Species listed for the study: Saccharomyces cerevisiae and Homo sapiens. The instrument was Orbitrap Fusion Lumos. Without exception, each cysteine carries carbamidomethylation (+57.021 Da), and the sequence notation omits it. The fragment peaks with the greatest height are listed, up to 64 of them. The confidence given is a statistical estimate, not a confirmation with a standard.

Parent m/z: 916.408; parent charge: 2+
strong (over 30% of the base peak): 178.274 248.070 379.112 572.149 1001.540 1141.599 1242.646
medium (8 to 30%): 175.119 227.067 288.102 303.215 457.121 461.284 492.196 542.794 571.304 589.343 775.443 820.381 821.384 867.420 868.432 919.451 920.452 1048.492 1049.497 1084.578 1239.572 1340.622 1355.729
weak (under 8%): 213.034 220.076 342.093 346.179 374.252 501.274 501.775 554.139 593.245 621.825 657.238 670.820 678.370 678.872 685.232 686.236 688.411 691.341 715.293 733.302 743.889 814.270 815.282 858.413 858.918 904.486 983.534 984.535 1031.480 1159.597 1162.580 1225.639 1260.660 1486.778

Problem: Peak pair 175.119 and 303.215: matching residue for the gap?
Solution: Difference 128.096, in line with lysine (K) (residue mass 128.095).

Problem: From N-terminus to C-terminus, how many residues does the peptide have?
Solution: The peptide is 16 residues long.

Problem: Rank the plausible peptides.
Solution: SCMLTGT[Phospho]PESVQSAKR (prob. 99%)

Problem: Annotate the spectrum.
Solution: 1001.540 = y9, 248.070 = b2, 1141.599 = y11-H3PO4, 1242.646 = y12-H3PO4, 379.112 = b3, 303.215 = y2, 175.119 = y1, 775.443 = y7, 867.420 = precursor-H3PO4^2, 1084.578 = y10-H3PO4, 589.343 = y5, 1340.622 = y12, 571.304 = y11-H3PO4^2, 492.196 = b4, 461.284 = y4, 1355.729 = y13-H3PO4, 1239.572 = y11, 542.794 = y10-H3PO4^2, 688.411 = y6, 733.302 = b7-H3PO4, 593.245 = b5, 501.775 = y9^2 isotope, 670.820 = y12^2, 678.872 = y13-H3PO4^2 isotope, 621.825 = y12-H3PO4^2, 743.889 = y14-H3PO4^2, 1486.778 = y14-H3PO4, 374.252 = y3, 984.535 = y9-H2O isotope, 983.534 = y9-H2O, 501.274 = y9^2, 904.486 = y8, 220.076 = a2, 346.179 = MLT internal, 678.370 = y13-H3PO4^2